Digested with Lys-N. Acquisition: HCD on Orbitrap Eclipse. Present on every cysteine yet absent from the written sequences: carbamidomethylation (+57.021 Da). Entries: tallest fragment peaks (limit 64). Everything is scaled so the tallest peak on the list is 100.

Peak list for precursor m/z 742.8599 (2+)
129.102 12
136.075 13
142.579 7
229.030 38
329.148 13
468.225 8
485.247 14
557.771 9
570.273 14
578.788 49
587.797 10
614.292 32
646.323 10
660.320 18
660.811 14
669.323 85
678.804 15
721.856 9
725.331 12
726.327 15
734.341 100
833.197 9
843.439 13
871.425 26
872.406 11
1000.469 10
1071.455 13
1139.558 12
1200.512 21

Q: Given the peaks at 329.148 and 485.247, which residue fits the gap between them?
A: The two peaks differ by 156.099; this matches arginine (R), residue mass 156.101.

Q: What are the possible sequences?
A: KREQAEEERYF
Estimated confidence: 0.99
Could also be: none

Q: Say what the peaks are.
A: 136.075: Y immonium, 329.148: y2, 468.225: y3-NH3, 485.247: y3, 570.273: b9-NH3 2+, 578.788: b9 2+, 614.292: y4, 660.320: b10 2+, 678.804: y10 2+, 725.331: y5-H2O, 734.341: precursor-NH3 2+, 871.425: b7, 1000.469: b8, 1200.512: y9

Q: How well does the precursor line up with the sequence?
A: The m/z calculates to 742.8601, so the error is -0.2 ppm.

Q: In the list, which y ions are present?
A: y2, y3, y4, y9 and y10.